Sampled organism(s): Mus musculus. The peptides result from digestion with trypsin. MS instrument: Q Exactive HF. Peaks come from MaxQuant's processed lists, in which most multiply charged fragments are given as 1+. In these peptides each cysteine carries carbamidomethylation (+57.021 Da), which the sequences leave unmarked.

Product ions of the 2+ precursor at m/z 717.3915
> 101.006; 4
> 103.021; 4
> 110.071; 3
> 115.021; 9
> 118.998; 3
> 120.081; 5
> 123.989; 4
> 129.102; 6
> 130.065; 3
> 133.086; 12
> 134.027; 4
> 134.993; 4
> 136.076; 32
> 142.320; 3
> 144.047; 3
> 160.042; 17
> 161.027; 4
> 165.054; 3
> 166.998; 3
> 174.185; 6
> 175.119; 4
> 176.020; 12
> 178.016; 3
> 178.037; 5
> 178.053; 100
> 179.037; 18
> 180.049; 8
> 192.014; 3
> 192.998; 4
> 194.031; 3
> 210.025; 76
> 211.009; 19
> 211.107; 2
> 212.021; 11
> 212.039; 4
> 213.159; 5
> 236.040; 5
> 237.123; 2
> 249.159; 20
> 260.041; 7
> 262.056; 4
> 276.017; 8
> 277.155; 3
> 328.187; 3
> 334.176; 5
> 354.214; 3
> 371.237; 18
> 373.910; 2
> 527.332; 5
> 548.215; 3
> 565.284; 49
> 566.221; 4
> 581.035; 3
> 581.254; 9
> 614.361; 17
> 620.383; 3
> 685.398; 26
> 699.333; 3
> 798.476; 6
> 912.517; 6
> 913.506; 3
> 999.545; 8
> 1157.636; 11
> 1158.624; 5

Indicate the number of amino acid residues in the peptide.
Residue count: 14.

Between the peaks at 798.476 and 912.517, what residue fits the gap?
With a residue mass of 114.043, asparagine (N) matches the gap of 114.041.

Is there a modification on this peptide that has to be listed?
None to report.

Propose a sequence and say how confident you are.
IYGTSNLASGVPVR (prob. 0.99)

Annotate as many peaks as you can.
* 136.076 = Y immonium
* 175.119 = y1
* 249.159 = a2
* 277.155 = b2
* 334.176 = b3
* 354.214 = y3-NH3
* 371.237 = y3
* 527.332 = y5
* 614.361 = y6
* 685.398 = y7
* 798.476 = y8
* 912.517 = y9
* 999.545 = y10
* 1157.636 = y12

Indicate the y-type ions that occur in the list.
y1, y3, y5, y6, y7, y8, y9, y10 and y12.

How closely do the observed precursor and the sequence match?
Theoretical m/z 717.3910; mass error +0.7 ppm.

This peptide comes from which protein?
Immunoglobulin kappa variable 4-53 (Igkv4-53, A0A0G2JFC6), residues 71 to 84.